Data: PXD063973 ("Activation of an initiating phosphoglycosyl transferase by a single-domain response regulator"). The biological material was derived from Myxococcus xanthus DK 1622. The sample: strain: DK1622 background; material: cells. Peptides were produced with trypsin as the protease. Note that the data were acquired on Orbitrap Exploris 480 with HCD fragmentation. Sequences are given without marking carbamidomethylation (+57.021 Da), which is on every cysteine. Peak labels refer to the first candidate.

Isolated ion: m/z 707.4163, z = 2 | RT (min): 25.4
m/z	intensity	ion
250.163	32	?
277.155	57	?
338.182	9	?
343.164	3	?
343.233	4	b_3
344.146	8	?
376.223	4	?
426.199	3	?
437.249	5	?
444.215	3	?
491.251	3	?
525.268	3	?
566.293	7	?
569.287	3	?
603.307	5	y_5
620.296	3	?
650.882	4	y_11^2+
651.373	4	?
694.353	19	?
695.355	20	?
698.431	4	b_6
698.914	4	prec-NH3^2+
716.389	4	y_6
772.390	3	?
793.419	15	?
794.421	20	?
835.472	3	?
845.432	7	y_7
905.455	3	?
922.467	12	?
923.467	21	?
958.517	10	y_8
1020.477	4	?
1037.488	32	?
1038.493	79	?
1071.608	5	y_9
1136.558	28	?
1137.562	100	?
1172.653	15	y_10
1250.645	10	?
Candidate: LKTILELAEQQK
How sure: 0.90
Explained intensity: 11%; Bonds covered: 7 of 11; From protein: adenosine deaminase (add, Q1DC52); Neutral mass: 1412.818 Da
Probably mixed in: YLVDEVQEVYR (2+, m/z 706.85): b_2 277.155, y_2 338.182, b_3 376.223, y_3 437.249, b_4 491.251, y_4 566.293, y_5 694.353, y_6 793.419, y_8 1037.488, y_9 1136.558